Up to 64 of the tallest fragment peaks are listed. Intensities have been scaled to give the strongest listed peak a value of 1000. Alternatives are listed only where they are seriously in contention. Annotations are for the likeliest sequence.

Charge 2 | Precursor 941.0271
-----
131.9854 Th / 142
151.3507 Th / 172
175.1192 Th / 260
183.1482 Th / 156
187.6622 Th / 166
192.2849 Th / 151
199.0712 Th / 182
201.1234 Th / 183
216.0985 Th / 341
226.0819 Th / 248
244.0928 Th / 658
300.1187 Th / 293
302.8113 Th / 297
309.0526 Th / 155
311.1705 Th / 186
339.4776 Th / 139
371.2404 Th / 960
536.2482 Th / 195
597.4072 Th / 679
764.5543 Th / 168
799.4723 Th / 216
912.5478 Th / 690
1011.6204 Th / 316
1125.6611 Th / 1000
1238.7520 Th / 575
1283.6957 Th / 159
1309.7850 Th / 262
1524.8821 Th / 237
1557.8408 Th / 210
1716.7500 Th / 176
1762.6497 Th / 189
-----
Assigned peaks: y1 (175.1192) | LS internal (201.1234) | a2 (216.0985) | b2-H2O (226.0819) | b2 (244.0928) | y3 (371.2404) | y5 (597.4072) | y7 (799.4723) | y8 (912.5478) | y9 (1011.6204) | y10 (1125.6611) | y11 (1238.7520) | y12 (1309.7850) | y14 (1524.8821)
Match: ENINTAINVLSDLLPVR 99%
Modifications: none
Theoretical neutral mass: 1880.0367 Da
Precursor mass error: +1.6 ppm
Share of listed intensity explained: 68%
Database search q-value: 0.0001
From protein: Centromere-binding protein 1 (CBF1, P17106)
Residues: 236-252
Organism: Saccharomyces cerevisiae
Precursor neutral mass: 1880.040 Da
Order not shown by the fragments: E1-N2, N4-T5, S11-D12, P15-V16

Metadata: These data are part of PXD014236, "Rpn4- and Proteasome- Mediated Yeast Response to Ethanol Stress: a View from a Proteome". The material is from Saccharomyces cerevisiae. Baker's yeast strains (wild type, RPN4 deletion, and reduced-proteasome PRE1 promoter mutant) were exposed briefly to ethanol. The proteomes were compared to see how the ubiquitin-proteasome system and Rpn4 shape the ethanol stress response. Cells lysed by sonication in ProteaseMAX, reduced, alkylated, trypsin digested, desalted on Oasis HLB. Nano LC C18 (120 min gradient) on Q Exactive HF, DDA top 15. Sample details: medium: YPD. The protease here was trypsin. The peptides were measured on Q Exactive HF.